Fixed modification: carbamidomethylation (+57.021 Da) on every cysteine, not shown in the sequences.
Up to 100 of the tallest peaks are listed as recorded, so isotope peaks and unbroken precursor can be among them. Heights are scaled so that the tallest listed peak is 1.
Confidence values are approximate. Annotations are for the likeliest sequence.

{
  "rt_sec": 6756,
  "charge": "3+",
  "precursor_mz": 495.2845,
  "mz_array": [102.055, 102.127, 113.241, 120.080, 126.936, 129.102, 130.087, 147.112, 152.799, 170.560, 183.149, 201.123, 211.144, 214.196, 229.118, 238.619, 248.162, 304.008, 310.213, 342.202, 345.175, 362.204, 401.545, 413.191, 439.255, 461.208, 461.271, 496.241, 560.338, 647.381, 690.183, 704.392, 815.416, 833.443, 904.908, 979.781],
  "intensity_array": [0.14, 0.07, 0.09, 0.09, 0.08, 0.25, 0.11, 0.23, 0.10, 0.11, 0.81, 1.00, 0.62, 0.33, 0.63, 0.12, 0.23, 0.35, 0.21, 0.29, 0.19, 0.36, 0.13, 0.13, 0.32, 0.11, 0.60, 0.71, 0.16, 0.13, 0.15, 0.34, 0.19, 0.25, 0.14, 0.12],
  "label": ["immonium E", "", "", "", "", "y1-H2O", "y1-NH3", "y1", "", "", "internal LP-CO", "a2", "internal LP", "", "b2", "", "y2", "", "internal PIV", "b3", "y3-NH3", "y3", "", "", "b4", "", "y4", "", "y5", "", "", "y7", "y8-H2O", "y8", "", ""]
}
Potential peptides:
* DLLPIVEGSVVNTK (99%)
Elemental formula: C66H114N16O22 | Calculated mass: 1482.8294 Da | Bonds covered: 10 of 13 | Protein match: ATP-dependent protease ATP-binding subunit (hslU, A0AAI8QFP7) | Organism: Helicobacter cinaedi | Precursor neutral mass: 1482.832 Da | Residues whose order the peaks leave open: D1-L2, I5-V6, G8-S9

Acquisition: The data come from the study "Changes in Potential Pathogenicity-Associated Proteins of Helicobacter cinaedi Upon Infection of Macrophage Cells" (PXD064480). Source species: Helicobacter cinaedi CCUG 18818 = ATCC BAA-847. Sample conditions: strain: ATCC BAA-847. Digestion of the proteins employed trypsin. The instrument was Q Exactive HF.